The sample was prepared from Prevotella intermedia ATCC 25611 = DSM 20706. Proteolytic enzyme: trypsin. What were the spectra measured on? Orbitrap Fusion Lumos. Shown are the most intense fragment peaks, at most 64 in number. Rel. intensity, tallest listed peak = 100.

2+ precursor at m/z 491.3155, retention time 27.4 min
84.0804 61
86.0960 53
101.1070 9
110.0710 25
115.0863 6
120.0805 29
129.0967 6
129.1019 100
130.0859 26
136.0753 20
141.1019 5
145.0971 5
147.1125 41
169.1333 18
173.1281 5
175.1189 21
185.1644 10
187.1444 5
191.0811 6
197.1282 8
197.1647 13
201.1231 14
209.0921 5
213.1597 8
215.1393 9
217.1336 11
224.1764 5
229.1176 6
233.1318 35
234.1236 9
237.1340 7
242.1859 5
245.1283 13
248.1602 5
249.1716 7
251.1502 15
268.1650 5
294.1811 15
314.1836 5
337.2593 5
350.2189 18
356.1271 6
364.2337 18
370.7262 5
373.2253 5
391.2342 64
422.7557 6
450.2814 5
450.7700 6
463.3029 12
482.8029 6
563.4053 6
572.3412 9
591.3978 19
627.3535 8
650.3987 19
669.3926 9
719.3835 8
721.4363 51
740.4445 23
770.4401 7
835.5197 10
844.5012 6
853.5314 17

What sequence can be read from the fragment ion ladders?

A precursor at m/z 491.3155 with charge 2+ means a neutral mass of 980.616 Da.

y series, C-terminal residue first, counted from water plus a proton (19.018):
y1 147.1125: +128.0947 = K
y2 294.1811: +147.0686 = F
y3 391.2342: +97.0531 = P
y? 740.4445: +349.2103 = a gap, left open
y? 853.5314: +113.0869 = L/I
The whole peptide (MH+) lies 128.09 above the last y ion, matching K

b ladder from the N-terminus, baseline proton = 1.007:
b2 242.1859: +241.1786 = a gap that may be K + L/I (this step gives no order)
b? 591.3978: +349.2119 = a gap, left open
b? 835.5197: +244.1219 = a gap that may be F + P, or L/I + M (this step gives no order)
MH+ less water exceeds the last b ion by 128.09, corresponding to K

Reading, N- to C-terminus: KL{349.2119}PFK (unresolved stretches are given as masses). Read L as L or I.

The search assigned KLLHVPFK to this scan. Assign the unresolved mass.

- LHV: calculated 349.211, observed 349.2119
Calculated mass 980.617 Da; observed 980.616 Da.

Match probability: 0.99
Peak labels: 84.08 = imm. K-NH3; 86.10 = imm. L/I; 101.11 = a1; 110.07 = imm. H; 120.08 = imm. F; 129.10 = y1-H2O; 130.09 = y1-NH3; 147.11 = y1; 224.18 = b2-H2O; 242.19 = b2; 294.18 = y2; 314.18 = y5++; 337.26 = b3-H2O; 350.22 = int(LHV); 364.23 = int(LLH); 370.73 = y6++; 373.23 = y3-H2O; 391.23 = y3; 463.30 = int(LLHV); 482.80 = parent-NH3++; 563.41 = a5; 591.40 = b5; 740.44 = y6; 835.52 = b7; 853.53 = y7